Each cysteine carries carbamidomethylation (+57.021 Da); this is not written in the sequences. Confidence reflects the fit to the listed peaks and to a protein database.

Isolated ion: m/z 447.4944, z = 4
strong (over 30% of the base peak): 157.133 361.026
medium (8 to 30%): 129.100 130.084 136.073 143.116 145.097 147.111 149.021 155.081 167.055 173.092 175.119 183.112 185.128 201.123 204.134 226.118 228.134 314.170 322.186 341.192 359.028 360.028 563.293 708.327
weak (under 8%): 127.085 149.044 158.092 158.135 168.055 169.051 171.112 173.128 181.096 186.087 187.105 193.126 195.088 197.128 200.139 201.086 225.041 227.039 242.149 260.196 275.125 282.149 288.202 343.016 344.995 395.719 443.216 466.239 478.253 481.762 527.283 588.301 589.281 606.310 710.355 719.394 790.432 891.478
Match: LAEVNAGGIATAIQHHGK (prob. 99%)
PTMs: none | Calculated mass: 1785.9486 Da | Intensity explained: 28% | Measured neutral mass: 1785.948 Da
Fragment assignments: y(1)-NH3 130.08 | y(1) 147.11 | a(2) 157.13 | a(2) isotope 158.14 | b(2) 185.13 | int AGG 186.09 | y(2)-NH3 187.11 | y(2) 204.13 | int GGI 228.13 | int GIA 242.15 | b(3) 314.17 | y(3) 341.19 | y(7)++ 395.72 | y(4) 478.25 | y(9)++ 481.76 | b(5) 527.28 | y(5)-NH3 589.28 | y(5) 606.31 | y(6) 719.39 | y(7) 790.43 | y(8) 891.48

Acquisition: The peptides come from proteins digested with trypsin. Fragmentation technique: HCD.